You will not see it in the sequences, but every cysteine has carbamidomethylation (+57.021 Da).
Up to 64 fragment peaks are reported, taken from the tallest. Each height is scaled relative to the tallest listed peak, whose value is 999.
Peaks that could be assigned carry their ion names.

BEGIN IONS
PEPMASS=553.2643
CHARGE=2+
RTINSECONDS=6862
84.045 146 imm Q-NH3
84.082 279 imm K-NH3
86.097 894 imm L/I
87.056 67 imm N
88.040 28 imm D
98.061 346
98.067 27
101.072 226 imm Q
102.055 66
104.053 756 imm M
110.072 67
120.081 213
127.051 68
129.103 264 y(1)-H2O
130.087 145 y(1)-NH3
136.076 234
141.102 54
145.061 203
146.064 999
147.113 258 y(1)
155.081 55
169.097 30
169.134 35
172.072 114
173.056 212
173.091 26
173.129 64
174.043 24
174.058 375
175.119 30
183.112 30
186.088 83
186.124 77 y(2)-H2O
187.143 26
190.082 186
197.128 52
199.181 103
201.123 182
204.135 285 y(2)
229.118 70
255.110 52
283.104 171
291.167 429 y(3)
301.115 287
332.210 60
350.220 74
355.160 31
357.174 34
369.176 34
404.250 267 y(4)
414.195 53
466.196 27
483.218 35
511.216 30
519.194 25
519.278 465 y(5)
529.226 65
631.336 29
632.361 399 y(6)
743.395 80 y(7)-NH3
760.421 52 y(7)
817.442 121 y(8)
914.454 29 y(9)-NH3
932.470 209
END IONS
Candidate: [Carbamyl]-MNGQLDLSGK
Confidence in the match: 90%
Also possible: n/a
Mods: carbamylation on the N-terminus
Formula: C44H76N14O17S
Calculated monoisotopic mass: 1104.5234 Da
Precursor error: -8.4 ppm
Bonds covered: 8 of 9
From protein: Protein TFG (TFG, Q92734)
Residues: 1-10
Precursor neutral mass: 1104.514 Da

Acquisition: Derived from Homo sapiens. Recorded for this sample: material: cell line; strain: CAOV3. Enzyme used for proteolysis: trypsin. The data were collected using HCD fragmentation.